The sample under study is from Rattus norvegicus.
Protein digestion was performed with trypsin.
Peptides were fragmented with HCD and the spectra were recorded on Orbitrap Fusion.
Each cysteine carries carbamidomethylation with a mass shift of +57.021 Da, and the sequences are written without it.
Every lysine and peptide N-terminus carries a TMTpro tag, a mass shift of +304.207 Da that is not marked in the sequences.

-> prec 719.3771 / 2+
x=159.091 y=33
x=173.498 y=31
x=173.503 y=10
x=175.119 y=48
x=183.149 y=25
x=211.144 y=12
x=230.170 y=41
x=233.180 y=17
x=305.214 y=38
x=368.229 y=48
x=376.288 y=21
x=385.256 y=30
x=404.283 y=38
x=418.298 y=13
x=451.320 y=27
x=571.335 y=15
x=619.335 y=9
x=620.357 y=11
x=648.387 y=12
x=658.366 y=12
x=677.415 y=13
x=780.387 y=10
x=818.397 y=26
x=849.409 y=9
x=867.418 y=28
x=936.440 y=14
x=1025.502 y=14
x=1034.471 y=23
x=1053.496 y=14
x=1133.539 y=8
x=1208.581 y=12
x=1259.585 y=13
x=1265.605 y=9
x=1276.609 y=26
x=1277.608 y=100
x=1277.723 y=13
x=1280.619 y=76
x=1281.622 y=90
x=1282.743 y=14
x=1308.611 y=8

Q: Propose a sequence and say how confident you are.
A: VSECSWPIR
Reliability: confident, 99%

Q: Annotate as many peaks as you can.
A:
- y1, 175.119
- y3, 385.256
- y4, 571.335
- y5, 658.366
- y6, 818.397
- y8, 1034.471
- b1, 404.283
- b3, 620.357
- b4, 780.387
- b5, 867.418
- b6, 1053.496
- y3-17, 368.229
- b5-18, 849.409
- a1, 376.288
- a6, 1025.502
- imm(W), 159.091
- cleaved tag, 305.214

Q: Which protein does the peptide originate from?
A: Auxilin (Dnajc6, A0A8I6AMT9), residues 180 to 188.

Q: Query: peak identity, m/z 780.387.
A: The signal at m/z 780.387 corresponds to b4, namely the first 4 residues (VSEC), charge 1+.